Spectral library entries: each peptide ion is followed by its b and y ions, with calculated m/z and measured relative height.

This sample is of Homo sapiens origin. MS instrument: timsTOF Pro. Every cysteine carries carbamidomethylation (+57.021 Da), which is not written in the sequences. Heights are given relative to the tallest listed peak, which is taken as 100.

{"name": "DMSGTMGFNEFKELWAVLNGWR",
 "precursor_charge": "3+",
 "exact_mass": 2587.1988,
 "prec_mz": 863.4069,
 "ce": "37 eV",
 "msms": [[361.198,100.0,"y2"],[418.220,11.4,"y3"],[492.176,31.6,"b5"],[532.263,11.4,"y4"],[623.216,58.3,"b6"],[645.347,48.1,"y5"],[680.238,41.8,"b7"],[744.415,25.3,"y6"],[815.452,53.2,"y7"],[881.457,25.3,"y14++"],[983.502,67.1,"y16++"],[1001.532,69.6,"y8"],[1049.022,86.1,"y17++"],[1099.546,12.7,"y18++"],[1128.057,24.0,"y19++"],[1171.573,24.0,"y20++"],[1243.658,25.3,"y10"],[1587.682,34.2,"b14"]]}

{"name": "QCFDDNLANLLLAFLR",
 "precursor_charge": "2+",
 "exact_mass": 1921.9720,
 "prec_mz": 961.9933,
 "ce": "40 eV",
 "msms": [[435.271,75.0,"y3"],[506.309,32.2,"y4"],[551.192,17.9,"b4"],[619.393,62.5,"y5"],[732.477,69.6,"y6"],[845.561,41.1,"y7"],[959.604,100.0,"y8"],[1030.641,35.7,"y9"],[1143.725,39.3,"y10"],[1487.822,16.1,"y13"],[1634.890,76.8,"y14"]]}

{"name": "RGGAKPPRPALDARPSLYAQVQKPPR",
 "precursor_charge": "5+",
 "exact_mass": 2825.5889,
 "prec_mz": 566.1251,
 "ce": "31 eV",
 "msms": [[272.172,53.5,"y2"],[332.698,52.0,"b7++"],[369.224,18.6,"y3"],[410.749,80.6,"b8++"],[470.283,38.8,"b5"],[497.319,50.4,"y4"],[600.348,40.3,"y10++"],[608.849,100.0,"b12++"],[625.378,55.0,"y5"],[692.391,31.0,"y12++"],[724.446,36.4,"y6"],[1383.774,7.0,"y12"]]}